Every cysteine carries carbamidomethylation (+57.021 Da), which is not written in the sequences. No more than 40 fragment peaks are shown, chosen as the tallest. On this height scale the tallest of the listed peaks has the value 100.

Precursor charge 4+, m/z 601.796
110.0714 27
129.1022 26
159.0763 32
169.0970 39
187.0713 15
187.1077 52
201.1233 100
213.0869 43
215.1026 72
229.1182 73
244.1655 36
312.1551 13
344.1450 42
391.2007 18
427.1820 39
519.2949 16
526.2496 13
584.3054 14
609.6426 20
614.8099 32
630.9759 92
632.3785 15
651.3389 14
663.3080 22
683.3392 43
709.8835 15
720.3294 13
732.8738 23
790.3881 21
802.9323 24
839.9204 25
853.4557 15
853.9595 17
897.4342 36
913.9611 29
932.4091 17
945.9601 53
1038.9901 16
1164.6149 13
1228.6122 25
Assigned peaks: Imm-H 110.0714 | y1-H2O 129.1022 | internal-DA-CO 159.0763 | internal-AP 169.0970 | internal-DA 187.0713 | a2 187.1077 | internal-DI-CO 201.1233 | internal-PD 213.0869 | b2 215.1026 | internal-DI 229.1182 | y2 244.1655 | internal-PDV 312.1551 | internal-DID 344.1450 | y3 391.2007 | internal-PDVD 427.1820 | y4 519.2949 | internal-PDVDV 526.2496 | y10++ 614.8099 | y16+++ 630.9759 | y5 632.3785 | y11-CH4SO++ 651.3389 | internal-PDVDVH 663.3080 | y11++ 683.3392 | y12++ 732.8738 | y13++ 790.3881 | y14++ 839.9204 | y15++ 897.4342 | y16-CH4SO++ 913.9611 | y16++ 945.9601 | y18++ 1038.9901 | y10-CH4SO 1164.6149 | y10 1228.6122
Top hit: VDIDAPDVDVHGPDW[Trp->Kynurenin]HLKM[Oxidation]PK
Match confidence: 75%
Could also be: another sequence or form (prob. 25%)

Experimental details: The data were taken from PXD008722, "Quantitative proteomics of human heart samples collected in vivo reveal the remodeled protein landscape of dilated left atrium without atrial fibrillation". Species: Homo sapiens. Sample details: material: right atrium biopsy; clinical group: mitral valve regurgitation; fraction: 1. Protease for the digest: trypsin. Fragmentation was carried out by HCD, with Q Exactive as the instrument.